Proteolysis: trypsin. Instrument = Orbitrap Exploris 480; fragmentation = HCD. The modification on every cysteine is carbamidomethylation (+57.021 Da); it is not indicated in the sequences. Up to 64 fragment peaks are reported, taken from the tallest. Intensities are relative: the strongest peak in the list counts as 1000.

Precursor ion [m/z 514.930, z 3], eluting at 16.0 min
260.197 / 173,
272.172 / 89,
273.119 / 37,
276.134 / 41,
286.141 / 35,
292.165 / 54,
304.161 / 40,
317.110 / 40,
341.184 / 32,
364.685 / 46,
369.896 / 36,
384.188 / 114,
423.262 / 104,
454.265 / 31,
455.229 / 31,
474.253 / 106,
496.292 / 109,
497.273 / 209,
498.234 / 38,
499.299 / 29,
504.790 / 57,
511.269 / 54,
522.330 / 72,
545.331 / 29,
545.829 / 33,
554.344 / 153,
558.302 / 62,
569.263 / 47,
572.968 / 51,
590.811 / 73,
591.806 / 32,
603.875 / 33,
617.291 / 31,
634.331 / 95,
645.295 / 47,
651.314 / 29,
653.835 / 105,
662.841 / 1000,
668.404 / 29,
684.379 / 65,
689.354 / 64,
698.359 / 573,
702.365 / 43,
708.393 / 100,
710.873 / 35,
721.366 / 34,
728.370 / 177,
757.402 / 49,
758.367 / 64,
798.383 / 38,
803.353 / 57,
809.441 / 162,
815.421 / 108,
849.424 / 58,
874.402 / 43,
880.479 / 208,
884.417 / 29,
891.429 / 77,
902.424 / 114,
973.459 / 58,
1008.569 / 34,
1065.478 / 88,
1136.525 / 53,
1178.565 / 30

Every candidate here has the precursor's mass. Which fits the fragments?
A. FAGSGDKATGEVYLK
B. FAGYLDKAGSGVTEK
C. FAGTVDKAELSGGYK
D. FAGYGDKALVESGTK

Answer A: FAGSGDKATGEVYLK.

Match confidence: 99%
Explained peaks: {"260.197": "y2", "273.119": "int AGSG", "276.134": "b3", "286.141": "int GEV", "317.110": "int GSGD", "423.262": "y3", "504.790": "y9++", "522.330": "y4", "590.811": "y11++", "634.331": "y12++", "645.295": "b7-H2O", "653.835": "y13-H2O++", "662.841": "y13++", "689.354": "y14-H2O++", "698.359": "y14++", "708.393": "y6", "809.441": "y7", "874.402": "b10-H2O", "880.479": "y8", "1008.569": "y9"}